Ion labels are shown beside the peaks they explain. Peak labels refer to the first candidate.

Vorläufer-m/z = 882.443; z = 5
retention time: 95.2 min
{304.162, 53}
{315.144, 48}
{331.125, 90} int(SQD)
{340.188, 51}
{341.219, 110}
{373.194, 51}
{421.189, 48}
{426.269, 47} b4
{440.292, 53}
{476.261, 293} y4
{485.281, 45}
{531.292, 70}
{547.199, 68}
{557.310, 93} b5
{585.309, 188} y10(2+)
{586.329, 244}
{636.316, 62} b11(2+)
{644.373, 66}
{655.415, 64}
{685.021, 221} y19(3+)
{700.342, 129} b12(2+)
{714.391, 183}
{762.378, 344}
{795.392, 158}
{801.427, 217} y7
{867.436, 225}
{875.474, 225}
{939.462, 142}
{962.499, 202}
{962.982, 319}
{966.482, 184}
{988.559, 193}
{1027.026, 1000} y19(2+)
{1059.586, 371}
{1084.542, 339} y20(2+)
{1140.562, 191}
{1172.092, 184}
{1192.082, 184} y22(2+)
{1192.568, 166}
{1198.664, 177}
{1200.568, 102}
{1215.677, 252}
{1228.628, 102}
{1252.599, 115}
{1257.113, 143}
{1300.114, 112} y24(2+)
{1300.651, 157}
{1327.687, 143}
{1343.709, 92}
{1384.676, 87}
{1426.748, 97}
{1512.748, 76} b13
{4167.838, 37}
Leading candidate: ALLQMVFDESHQILALSESQDPSSALNKGEPRDPLDGFPR
Probability correct: 90%
PTMs: none
Molecular formula: C192H303N53O64S
Calculated mass: 4407.1805 Da
Species: Mus musculus
Neutral mass: 4407.179 Da
Order taken from the database: A1-Q4, V6-H11, L14-L16, S17-E18, S19-Q20, P22-E30, P31-D33, P34-D36, G37-R40
Probable second peptide in the scan: YAWQGVALLPFVDER (2+), giving y2 304.16, b3 421.19, y6 762.38, y9 1059.59, y11 1215.68

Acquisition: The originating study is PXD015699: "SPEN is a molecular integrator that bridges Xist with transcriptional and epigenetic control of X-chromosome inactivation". Species sampled: Mus musculus. The sample: material: nuclear extract; extract: GFP-trap immunoprecipitate. Proteins were subjected to digestion with trypsin. Run on Q Exactive HF-X, fragmented with HCD.